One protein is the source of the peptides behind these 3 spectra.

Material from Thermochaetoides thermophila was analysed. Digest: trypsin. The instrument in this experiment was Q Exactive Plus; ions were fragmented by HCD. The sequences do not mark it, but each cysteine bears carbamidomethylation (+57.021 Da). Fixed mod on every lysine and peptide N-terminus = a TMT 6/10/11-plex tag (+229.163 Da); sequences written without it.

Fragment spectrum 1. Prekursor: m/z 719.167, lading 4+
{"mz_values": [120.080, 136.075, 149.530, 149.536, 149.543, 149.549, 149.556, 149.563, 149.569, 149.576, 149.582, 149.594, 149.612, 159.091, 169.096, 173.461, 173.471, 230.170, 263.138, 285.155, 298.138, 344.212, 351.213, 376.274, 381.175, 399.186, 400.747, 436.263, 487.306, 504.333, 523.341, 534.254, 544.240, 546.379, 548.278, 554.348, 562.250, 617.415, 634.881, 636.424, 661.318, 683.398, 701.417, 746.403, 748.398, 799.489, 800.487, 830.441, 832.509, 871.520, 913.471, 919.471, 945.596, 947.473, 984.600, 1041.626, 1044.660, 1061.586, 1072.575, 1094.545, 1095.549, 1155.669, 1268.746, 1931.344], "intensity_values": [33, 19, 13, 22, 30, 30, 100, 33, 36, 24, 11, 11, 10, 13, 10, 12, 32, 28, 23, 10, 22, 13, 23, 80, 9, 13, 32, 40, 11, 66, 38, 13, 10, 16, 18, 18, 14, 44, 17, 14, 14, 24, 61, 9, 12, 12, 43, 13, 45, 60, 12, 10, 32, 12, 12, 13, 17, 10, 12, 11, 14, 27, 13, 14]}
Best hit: NPIFVALGNIPAETYVLNTLQK - confident
Peak annotations: immonium F = 120.080; immonium Y = 136.075; PA internal = 169.096; tag ion = 230.170; YV internal = 263.138; LGN internal = 285.155; PAE internal = 298.138; b1 = 344.212; y1 = 376.274; PAET internal = 399.186; y2-17 = 487.306; y2 = 504.333; b3 = 554.348; PAETY internal = 562.250; y3 = 617.415; PAETYV internal = 661.318; b4 = 701.417; b5 = 800.487; y5 = 832.509; b6 = 871.520; y6 = 945.596; b7 = 984.600; b8 = 1041.626; y7 = 1044.660; b9 = 1155.669; b10 = 1268.746

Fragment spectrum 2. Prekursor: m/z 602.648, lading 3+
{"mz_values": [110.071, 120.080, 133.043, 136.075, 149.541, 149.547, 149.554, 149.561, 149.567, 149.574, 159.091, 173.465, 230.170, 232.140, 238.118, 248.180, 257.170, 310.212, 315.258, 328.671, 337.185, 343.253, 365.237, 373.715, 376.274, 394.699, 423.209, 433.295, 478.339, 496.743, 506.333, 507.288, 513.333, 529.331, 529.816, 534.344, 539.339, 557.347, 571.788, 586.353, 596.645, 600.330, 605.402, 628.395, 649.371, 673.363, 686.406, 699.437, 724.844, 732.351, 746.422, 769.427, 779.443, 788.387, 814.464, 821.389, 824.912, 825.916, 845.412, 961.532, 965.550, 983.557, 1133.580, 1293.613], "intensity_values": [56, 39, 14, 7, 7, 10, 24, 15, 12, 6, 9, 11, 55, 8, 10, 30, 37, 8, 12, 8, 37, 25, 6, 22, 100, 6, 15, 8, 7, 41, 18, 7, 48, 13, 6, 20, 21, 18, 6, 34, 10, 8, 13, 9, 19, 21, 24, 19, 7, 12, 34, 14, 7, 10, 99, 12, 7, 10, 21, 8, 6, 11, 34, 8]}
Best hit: IWGLDFGDCHK - confident
Peak annotations: immonium H = 110.071; immonium F = 120.080; immonium C(cam) = 133.043; immonium W = 159.091; tag ion = 230.170; y2^2 = 257.170; a1 = 315.258; y3-17^2 = 328.671; y3^2 = 337.185; b1 = 343.253; y1 = 376.274; y4^2 = 394.699; y5^2 = 423.209; y6^2 = 496.743; y2 = 513.333; b2 = 529.331; b3 = 586.353; precursor-18^3 = 596.645; y3 = 673.363; b4 = 699.437; y10^2 = 732.351; y4 = 788.387; b5 = 814.464; y5 = 845.412; b6 = 961.532; b8 = 1133.580; b9 = 1293.613
Probably mixed in: DLVPDLTHFYK, charge 3, m/z 602.68; its peaks: y2 = 539.339; b3 = 557.347; y3 = 686.406; b5 = 769.427; b7 = 983.557

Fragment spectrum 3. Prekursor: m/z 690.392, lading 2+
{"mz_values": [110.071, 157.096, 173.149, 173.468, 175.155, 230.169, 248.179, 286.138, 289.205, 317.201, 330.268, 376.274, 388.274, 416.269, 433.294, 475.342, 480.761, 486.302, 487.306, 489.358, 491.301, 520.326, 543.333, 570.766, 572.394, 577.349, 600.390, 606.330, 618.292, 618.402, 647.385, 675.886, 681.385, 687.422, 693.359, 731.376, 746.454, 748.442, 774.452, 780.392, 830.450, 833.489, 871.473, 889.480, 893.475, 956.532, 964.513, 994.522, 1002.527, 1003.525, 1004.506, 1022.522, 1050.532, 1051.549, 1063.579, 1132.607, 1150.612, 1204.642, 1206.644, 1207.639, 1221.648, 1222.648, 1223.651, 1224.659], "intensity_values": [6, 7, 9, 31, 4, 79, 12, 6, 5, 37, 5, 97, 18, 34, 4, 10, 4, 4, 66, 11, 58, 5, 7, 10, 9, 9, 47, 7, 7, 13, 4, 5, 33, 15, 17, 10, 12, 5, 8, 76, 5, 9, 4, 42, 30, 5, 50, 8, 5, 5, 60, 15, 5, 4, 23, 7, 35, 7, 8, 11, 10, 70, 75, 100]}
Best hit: SVAISSDDK - confident
Peak annotations: tag ion = 230.169; a1 = 289.205; b1 = 317.201; y1 = 376.274; a2 = 388.274; b2 = 416.269; b3 = 487.306; y2 = 491.301; a4 = 572.394; b4 = 600.390; y3 = 606.330; precursor-18^2 = 681.385; b5 = 687.422; y4 = 693.359; a6 = 746.454; b6 = 774.452; y5 = 780.392; b7-18 = 871.473; b7 = 889.480; y6 = 893.475; y7 = 964.513; b8 = 1004.506; y8 = 1063.579

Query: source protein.
Small-subunit processome Utp12 domain-containing protein (CTHT_0003430, G0RZL9, Chaetomium thermophilum).

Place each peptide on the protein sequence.
SVAISSDDK (431-439), IWGLDFGDCHK (633-643), NPIFVALGNIPAETYVLNTLQK (815-836).

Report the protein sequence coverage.
In residues: 42 of 962, or 4%.